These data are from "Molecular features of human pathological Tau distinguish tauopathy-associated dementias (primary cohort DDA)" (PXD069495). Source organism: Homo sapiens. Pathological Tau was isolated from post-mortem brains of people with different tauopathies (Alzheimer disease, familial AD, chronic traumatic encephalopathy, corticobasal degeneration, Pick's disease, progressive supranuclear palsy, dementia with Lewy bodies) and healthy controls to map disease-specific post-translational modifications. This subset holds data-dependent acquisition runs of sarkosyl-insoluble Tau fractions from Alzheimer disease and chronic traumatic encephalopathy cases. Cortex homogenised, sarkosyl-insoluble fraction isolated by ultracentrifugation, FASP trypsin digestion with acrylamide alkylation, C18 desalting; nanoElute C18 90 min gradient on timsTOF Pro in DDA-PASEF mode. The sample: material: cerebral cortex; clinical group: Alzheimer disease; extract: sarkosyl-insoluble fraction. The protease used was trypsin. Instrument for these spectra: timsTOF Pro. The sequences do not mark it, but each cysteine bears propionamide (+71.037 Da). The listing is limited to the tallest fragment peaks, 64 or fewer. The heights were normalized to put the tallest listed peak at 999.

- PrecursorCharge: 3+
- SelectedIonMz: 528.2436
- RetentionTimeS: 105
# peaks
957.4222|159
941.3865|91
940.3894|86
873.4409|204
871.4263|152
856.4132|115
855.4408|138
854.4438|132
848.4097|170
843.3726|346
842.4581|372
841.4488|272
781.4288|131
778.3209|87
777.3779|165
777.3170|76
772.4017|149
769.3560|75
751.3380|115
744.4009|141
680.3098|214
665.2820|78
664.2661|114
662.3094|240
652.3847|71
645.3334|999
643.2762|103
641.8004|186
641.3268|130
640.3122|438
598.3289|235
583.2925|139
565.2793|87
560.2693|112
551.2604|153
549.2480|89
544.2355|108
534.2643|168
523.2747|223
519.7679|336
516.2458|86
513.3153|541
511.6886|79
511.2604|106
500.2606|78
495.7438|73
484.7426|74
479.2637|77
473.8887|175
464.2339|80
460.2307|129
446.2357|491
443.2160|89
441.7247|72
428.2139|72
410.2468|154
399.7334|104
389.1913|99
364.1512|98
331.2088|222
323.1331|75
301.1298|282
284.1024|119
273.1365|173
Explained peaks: 331.21 y(3), 446.24 y(4), 583.29 y(5), 640.31 y(6), 777.38 y(7), 389.19 y(7)^2+, 848.41 y(8), 460.23 y(9)^2+, 495.74 y(10)^2+, 560.27 y(11)^2+, 641.80 y(12)^2+, 473.89 y(13)^3+, 301.13 b(2), 664.27 b(5), 565.28 y(5)-18, 551.26 y(11)-18^2+, 273.14 a(2), 364.15 int YEA
Assignment: YHYEAAAHGHDGVR [0.99]
Elemental formula: C69H95N23O21
Theoretical neutral mass: 1581.7073 Da
Backbone bonds with an ion: 11 of 13
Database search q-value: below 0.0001
Species: Homo sapiens
Order not shown by the fragments: G12-R14